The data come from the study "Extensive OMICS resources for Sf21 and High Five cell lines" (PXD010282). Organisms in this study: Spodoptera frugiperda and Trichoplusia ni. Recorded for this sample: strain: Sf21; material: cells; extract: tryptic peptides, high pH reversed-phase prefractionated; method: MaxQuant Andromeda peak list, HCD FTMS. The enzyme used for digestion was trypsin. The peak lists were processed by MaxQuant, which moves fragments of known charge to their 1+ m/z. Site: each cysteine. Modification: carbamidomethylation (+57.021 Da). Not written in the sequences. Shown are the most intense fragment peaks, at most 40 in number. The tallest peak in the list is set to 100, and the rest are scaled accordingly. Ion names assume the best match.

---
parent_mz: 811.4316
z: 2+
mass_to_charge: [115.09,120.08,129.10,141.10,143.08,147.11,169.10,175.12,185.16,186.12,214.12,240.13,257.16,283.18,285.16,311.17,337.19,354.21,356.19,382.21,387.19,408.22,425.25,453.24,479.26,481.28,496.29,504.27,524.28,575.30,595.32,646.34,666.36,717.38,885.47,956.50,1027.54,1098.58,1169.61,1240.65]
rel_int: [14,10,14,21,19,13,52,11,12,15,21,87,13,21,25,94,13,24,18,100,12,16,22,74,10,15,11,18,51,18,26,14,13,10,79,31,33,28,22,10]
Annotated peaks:
382.21  b5
311.17  b4
240.13  int(AAP)
885.47  y9
453.24  b6
169.10  int(AP)
524.28  b7
1027.54  y11
956.50  y10
1098.58  y12
595.32  b8
285.16  int(AAAA)
354.21  a5
1169.61  y13
425.25  a6
283.18  a4
141.10  int(AP-CO)
214.12  b3
143.08  b2
504.27  y4
575.30  y5
186.12  a3
481.28  int(PAAAAV)
129.10  y1-H2O
646.34  y6
115.09  a2
147.11  y1
666.36  b9
387.19  y3-H2O
496.29  a7
1240.65  y14
717.38  y7
Leading candidate: AAAPAAAAAAPAAAAVEEK
Estimated confidence: 99%
PTMs: none; Elemental formula: C70H116N20O24; Calculated monoisotopic mass: 1620.8471 Da; Error: +0.9 ppm; Explained intensity: 91%; Species: Spodoptera frugiperda; Precursor neutral mass: 1620.849 Da; Cleavage: one end was not made by the enzyme; Stretches of unproven order: P11-A12, V16-E18